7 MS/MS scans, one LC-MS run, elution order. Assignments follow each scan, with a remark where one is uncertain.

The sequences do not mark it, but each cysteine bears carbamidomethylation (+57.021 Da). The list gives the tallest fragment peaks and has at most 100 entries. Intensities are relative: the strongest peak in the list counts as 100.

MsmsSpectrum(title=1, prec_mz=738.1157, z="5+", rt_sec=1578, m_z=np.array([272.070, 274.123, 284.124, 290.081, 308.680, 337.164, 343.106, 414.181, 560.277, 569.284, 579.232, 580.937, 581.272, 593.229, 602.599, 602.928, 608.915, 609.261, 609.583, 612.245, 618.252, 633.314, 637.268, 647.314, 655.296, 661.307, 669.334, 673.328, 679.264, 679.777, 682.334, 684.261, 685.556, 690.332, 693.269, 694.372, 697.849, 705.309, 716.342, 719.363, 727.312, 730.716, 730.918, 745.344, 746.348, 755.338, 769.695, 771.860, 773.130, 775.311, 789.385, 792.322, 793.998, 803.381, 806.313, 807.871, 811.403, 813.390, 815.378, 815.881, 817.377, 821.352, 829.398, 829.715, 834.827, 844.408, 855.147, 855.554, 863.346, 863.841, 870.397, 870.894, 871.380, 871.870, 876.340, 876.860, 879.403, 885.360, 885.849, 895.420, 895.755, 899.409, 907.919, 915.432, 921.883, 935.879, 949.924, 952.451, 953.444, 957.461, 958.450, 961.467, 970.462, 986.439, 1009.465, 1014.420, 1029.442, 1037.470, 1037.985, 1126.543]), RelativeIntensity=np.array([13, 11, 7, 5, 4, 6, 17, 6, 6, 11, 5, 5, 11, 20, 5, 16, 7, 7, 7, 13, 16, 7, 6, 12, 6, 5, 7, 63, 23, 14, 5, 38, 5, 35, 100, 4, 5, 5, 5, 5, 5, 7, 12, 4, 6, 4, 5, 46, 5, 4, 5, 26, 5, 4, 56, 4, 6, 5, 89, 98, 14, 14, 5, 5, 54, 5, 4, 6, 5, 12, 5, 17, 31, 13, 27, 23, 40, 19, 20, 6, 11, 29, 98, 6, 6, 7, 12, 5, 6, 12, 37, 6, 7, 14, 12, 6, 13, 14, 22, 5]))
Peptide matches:
1. CDN[+0.9840]CRRPGGEPSPEGTTGQSYNQYSQRYHQR, 0.55
2. CDNCRRPGGEPSPEGTTGQSYNQYSQRYHQR selected as M+1, 0.25
3. CDNCRRPGGEPSPEGTTGQ[+0.9840]SYNQYSQRYHQR, 0.05
Fragment annotation (best match):
  569.284 y8++
  633.314 y9++
  690.332 y10++
  771.860 y11++
  815.378 y12++
  879.403 y13++
  907.919 y14++
  958.450 y15++
  1037.470 y17++
  1029.442 b19++
  957.461 y7-NH3
  560.277 y8-H2O++
  870.397 y13-H2O++
  870.894 y13-NH3++
  899.409 y14-NH3++
  949.924 y15-NH3++
  593.229 b10-H2O++
  284.124 int(GEP)
  815.881 y12++ iso1

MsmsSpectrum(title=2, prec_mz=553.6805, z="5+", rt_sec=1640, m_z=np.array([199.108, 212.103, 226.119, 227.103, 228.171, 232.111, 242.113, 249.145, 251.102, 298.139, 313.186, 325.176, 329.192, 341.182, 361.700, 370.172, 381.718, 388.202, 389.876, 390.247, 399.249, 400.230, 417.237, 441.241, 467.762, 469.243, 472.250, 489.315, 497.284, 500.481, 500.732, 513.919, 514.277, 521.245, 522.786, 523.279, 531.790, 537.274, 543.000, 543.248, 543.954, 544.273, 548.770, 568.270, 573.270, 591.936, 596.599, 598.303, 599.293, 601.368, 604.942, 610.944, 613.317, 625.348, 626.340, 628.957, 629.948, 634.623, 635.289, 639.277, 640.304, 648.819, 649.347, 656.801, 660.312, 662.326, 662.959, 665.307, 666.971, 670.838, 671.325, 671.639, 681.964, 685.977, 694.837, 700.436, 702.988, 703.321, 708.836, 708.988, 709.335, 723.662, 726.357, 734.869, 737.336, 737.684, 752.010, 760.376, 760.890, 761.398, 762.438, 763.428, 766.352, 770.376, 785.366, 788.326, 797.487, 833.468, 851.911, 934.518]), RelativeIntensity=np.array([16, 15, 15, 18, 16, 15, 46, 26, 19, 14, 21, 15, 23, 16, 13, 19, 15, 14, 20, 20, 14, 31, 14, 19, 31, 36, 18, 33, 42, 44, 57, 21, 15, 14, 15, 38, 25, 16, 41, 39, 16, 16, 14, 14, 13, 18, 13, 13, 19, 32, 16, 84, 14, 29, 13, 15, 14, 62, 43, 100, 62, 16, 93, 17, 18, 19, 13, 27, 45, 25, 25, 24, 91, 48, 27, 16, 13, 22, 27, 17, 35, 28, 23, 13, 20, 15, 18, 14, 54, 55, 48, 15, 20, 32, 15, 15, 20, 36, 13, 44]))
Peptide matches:
1. VKCSPHKVCVTQDYQTALCVSRK, 0.99
Error: +1.5 ppm
Intensity explained: 25%
Backbone bonds with an ion: 14 of 22
Order not shown by the fragments: V1-K2, S4-C9, S21-K23
Fragment annotation:
  390.247 y3
  489.315 y4
  649.347 y5
  325.176 y5++
  762.438 y6
  381.718 y6++
  833.468 y7
  417.237 y7++
  934.518 y8
  467.762 y8++
  531.790 y9++
  613.317 y10++
  670.838 y11++
  734.869 y12++
  228.171 b2
  388.202 b3
  548.770 b9++
  598.303 b10++
  770.376 b13++
  513.919 b13+++
  851.911 b14++
  568.270 b14+++
  522.786 y9-H2O++
  523.279 y9-NH3++
  662.326 y11-NH3++
  726.357 y12-NH3++

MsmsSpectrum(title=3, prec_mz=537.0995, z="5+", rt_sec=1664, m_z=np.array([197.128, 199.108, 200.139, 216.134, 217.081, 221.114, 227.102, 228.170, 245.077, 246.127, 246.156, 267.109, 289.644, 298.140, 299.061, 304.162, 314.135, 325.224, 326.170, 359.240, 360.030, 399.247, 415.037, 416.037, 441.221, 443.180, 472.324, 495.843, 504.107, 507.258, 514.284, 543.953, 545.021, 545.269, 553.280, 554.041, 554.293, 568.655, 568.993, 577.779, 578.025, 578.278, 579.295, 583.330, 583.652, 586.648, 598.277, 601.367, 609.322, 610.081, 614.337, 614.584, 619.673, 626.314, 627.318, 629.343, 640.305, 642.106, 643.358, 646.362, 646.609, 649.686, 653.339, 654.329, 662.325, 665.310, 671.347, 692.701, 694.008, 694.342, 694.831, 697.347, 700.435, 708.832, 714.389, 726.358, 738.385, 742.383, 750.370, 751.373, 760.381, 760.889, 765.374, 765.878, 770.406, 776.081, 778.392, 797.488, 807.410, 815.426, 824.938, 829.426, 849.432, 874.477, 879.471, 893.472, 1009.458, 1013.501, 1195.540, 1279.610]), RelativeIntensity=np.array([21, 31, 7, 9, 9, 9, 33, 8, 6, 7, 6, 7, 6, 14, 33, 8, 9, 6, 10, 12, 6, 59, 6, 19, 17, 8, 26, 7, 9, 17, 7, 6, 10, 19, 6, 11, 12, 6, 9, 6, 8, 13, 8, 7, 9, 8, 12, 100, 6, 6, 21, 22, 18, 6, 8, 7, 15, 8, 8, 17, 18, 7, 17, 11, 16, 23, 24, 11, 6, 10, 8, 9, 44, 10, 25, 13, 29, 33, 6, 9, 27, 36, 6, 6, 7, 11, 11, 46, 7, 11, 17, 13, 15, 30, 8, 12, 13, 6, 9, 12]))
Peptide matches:
1. VKKIHENEKRLEAGDHPVELLAR, 0.90
Error: -6.0 ppm
Intensity explained: 28%
Backbone bonds with an ion: 13 of 22
Order not shown by the fragments: V1-K2, N7-E8, K9-D15, A22-R23
Fragment annotation:
  246.156 y2
  359.240 y3
  472.324 y4
  601.367 y5
  700.435 y6
  797.488 y7
  399.247 y7++
  568.655 y15+++
  649.686 y17+++
  692.701 y18+++
  738.385 y19+++
  776.081 y20+++
  228.170 b2
  874.477 b15++
  326.170 int(PVE)
  568.993 y15+++ iso1

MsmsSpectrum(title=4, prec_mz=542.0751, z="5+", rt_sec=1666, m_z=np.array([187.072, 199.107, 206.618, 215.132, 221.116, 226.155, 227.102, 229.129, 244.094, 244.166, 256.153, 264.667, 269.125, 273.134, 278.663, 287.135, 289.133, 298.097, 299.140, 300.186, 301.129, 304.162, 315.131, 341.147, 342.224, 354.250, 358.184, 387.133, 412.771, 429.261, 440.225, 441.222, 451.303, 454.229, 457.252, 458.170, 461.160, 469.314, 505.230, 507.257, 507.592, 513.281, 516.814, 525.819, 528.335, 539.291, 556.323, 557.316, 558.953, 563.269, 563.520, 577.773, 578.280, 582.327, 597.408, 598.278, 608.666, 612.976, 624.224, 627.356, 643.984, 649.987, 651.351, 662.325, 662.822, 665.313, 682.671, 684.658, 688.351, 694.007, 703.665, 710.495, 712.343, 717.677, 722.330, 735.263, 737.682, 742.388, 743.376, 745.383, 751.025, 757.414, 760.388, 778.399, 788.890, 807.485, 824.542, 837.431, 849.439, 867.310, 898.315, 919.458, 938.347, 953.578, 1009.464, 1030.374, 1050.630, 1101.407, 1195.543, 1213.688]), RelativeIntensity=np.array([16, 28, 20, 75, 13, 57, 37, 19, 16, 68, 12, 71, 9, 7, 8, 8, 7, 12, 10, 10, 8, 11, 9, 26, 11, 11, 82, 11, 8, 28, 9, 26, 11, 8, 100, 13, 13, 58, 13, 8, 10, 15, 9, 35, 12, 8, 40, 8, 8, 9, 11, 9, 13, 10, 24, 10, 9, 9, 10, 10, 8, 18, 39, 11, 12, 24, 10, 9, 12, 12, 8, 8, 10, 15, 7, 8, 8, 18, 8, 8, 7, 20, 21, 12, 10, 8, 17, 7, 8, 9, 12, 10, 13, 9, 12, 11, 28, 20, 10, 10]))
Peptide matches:
1. SNRVVADQYCHYYPENIKPKPK, 0.99
Error: +0.3 ppm
Intensity explained: 45%
Backbone bonds with an ion: 16 of 21
Order not shown by the fragments: S1-R3, H11-Y12, P19-K20, P21-K22
Fragment annotation:
  244.166 y2
  469.314 y4
  597.408 y5
  710.495 y6
  824.542 y7
  412.771 y7++
  953.578 y8
  1050.630 y9
  525.819 y9++
  1213.688 y10
  757.414 y12++
  837.431 y13++
  612.976 y14+++
  694.007 y16+++
  717.677 y17+++
  358.184 b3
  457.252 b4
  229.129 b4++
  556.323 b5
  278.663 b5++
  627.356 b6
  742.388 b7
  226.155 y2-H2O
  354.250 y3-H2O
  451.303 y4-H2O
  516.814 y9-H2O++
  440.225 b4-NH3
  539.291 b5-NH3
  315.131 int(ADQ)
  341.147 int(PEN)
  454.229 int(PENI)
  461.160 int(YCH)
  582.327 int(PENIK)
  624.224 int(YCHY)

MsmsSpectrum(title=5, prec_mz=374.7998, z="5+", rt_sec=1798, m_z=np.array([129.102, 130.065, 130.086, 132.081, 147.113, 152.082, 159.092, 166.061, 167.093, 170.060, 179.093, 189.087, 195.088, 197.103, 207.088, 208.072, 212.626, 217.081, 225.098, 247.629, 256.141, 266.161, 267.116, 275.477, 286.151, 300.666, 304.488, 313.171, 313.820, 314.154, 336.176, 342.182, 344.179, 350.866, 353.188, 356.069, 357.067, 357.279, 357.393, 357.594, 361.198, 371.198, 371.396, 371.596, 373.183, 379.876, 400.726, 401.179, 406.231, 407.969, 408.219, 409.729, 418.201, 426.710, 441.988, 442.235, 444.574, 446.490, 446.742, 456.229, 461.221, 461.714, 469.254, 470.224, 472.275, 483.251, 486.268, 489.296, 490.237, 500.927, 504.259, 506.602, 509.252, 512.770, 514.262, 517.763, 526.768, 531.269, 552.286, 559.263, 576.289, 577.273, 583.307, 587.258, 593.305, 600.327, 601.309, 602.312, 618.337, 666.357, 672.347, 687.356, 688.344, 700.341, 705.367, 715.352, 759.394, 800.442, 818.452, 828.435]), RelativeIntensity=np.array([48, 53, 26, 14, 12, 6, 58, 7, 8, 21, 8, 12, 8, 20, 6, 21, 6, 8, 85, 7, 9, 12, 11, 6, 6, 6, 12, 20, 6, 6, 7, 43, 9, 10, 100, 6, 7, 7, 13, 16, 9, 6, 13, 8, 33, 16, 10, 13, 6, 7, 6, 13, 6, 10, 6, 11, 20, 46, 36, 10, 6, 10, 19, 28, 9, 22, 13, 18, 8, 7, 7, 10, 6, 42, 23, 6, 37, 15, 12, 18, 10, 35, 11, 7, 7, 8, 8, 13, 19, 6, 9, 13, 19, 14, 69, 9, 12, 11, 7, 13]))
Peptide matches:
1. SHKWDRELISERWK, 0.99
Error: -1.0 ppm
Intensity explained: 50%
Backbone bonds with an ion: 11 of 13
Order not shown by the fragments: R6-E7, R12-W13
Fragment annotation:
  147.113 y1
  489.296 y3
  618.337 y4
  705.367 y5
  818.452 y6
  409.729 y6++
  406.231 y9+++
  666.357 y10++
  444.574 y10+++
  759.394 y11++
  506.602 y11+++
  357.393 y13^5
  225.098 b2
  470.224 b7++
  313.820 b7+++
  526.768 b8++
  583.307 b9++
  129.102 y1-H2O
  130.086 y1-NH3
  600.327 y4-H2O
  601.309 y4-NH3
  300.666 y4-H2O++
  687.356 y5-H2O
  688.344 y5-NH3
  344.179 y5-H2O++
  800.442 y6-H2O
  400.726 y6-H2O++
  207.088 b2-H2O
  461.221 b7-H2O++
  461.714 b7-NH3++
  517.763 b8-H2O++
  197.103 a2
  371.198 p-H2O^5
  371.396 p-NH3^5
  189.087 int(SE-CO)
  217.081 int(SE)
  266.161 int(HK)
  286.151 int(RE)
  373.183 int(SER)
  401.179 int(DRE)
  486.268 int(ISER)
  514.262 int(DREL)
  559.263 int(SERW)
  587.258 int(WDRE)
  159.092 immonium W
  314.154 b7+++ iso1
  357.594 y13^5 iso1
  371.596 p-NH3^5 iso1

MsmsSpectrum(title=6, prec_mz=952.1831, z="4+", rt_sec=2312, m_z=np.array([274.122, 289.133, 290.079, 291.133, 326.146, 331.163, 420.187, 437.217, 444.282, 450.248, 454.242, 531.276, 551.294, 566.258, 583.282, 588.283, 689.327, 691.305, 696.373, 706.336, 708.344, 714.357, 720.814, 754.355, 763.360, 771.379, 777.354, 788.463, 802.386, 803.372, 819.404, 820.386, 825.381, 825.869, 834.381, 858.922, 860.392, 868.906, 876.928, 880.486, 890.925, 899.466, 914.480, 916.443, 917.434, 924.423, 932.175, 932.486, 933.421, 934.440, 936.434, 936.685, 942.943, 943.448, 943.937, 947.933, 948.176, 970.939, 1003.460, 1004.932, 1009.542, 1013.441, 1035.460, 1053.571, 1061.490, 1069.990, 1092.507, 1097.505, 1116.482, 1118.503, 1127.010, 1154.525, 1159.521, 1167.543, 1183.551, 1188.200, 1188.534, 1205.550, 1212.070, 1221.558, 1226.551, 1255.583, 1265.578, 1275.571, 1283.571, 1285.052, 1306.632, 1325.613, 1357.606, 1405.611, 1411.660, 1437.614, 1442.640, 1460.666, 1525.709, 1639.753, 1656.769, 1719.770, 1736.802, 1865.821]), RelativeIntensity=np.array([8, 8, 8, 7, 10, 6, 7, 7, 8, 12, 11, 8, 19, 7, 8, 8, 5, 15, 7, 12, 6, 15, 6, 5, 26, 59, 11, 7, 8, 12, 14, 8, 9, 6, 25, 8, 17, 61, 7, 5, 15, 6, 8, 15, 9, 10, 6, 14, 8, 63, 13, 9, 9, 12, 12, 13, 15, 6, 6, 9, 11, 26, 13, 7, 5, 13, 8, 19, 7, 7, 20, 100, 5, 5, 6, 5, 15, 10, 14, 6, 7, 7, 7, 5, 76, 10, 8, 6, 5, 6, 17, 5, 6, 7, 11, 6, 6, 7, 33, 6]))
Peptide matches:
1. KDSSLCKLCM[+15.9949]GSGLNLCEPNNKEGYYGYTGAFR, 0.99
Error: +0.7 ppm
Intensity explained: 78%
Backbone bonds with an ion: 27 of 32
Order not shown by the fragments: S4-L5, M10-G11, G30-R33
Fragment annotation:
  450.248 y4
  551.294 y5
  714.357 y6
  771.379 y7
  934.440 y8
  1097.505 y9
  1154.525 y10
  1283.571 y11
  1411.660 y12
  706.336 y12++
  1525.709 y13
  763.360 y13++
  1639.753 y14
  820.386 y14++
  1736.802 y15
  868.906 y15++
  933.421 y16++
  1013.441 y17++
  1069.990 y18++
  1127.010 y19++
  1183.551 y20++
  1212.070 y21++
  1255.583 y22++
  1357.606 y24++
  1437.614 y25++
  1188.200 y31+++
  1226.551 y32+++
  331.163 b3
  531.276 b5
  691.305 b6
  819.404 b7
  932.486 b8
  1092.507 b9
  720.814 b13++
  777.354 b14++
  834.381 b15++
  890.925 b16++
  970.939 b17++
  1035.460 b18++
  754.355 y7-NH3
  916.443 y8-H2O
  1719.770 y15-NH3
  860.392 y15-NH3++
  924.423 y16-H2O++
  1004.932 y17-NH3++
  1118.503 y19-NH3++
  1275.571 y23-NH3++
  1405.611 y25-CH4SO++
  802.386 b7-NH3
  914.480 b8-H2O
  1221.558 b10-H2O
  825.381 b15-H2O++
  825.869 b15-NH3++
  947.933 p-NH3++++
  274.122 int(LC)
  289.133 int(CK)
  290.079 int(CE)
  326.146 int(PNN)
  454.242 int(PNNK)
  583.282 int(PNNKE)
  948.176 p-NH3++++ iso1
  1188.534 y31+++ iso1

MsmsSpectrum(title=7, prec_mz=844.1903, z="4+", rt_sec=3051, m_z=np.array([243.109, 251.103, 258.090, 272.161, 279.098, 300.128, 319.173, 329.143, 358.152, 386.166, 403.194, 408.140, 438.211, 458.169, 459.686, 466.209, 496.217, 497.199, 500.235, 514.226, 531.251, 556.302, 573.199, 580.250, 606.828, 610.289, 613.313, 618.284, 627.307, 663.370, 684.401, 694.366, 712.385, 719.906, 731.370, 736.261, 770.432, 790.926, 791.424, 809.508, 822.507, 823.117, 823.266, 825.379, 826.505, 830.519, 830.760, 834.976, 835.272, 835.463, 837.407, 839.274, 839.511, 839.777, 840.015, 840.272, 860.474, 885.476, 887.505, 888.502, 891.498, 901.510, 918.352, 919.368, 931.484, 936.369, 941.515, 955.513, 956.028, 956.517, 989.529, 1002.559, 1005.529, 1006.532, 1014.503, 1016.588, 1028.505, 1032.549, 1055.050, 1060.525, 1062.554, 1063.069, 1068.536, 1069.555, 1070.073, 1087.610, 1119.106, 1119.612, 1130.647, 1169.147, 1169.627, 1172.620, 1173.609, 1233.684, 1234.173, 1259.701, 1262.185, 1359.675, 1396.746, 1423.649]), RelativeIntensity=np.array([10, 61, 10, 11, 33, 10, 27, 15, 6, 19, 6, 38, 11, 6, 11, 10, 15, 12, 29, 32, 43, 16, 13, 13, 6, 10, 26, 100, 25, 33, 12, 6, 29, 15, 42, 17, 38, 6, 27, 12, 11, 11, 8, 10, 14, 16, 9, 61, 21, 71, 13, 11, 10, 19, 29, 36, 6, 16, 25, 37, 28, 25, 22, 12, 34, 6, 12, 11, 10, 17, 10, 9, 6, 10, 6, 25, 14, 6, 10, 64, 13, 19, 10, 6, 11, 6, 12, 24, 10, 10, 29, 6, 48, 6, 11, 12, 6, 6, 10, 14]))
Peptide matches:
1. DYEVDATLKSLNNQIETLLTPEGSRKNPAR selected as M+1, 0.90
Intensity explained: 17%
Backbone bonds with an ion: 13 of 29
Order not shown by the fragments: D1-Y2, V4-T7, S10-L11, I15-E16, P21-R30
Fragment annotation:
  556.302 y10++
  606.828 y11++
  663.370 y12++
  719.906 y13++
  770.432 y14++
  891.498 y16++
  955.513 y17++
  1069.555 y19++
  1169.627 y21++
  1233.684 y22++
  860.474 y23+++
  279.098 b2
  408.140 b3
  251.103 a2

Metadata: The sample was sourced from Homo sapiens. Sample details: strain: primary adipose-derived stem cells; medium: StemPro E8 serum- and albumin-free medium; time: 24 h preconditioning; method: nanoUPLC C18 reversed phase, Q Exactive Plus, positive mode, label-free. The protease used was trypsin. The spectra were recorded with HCD fragmentation.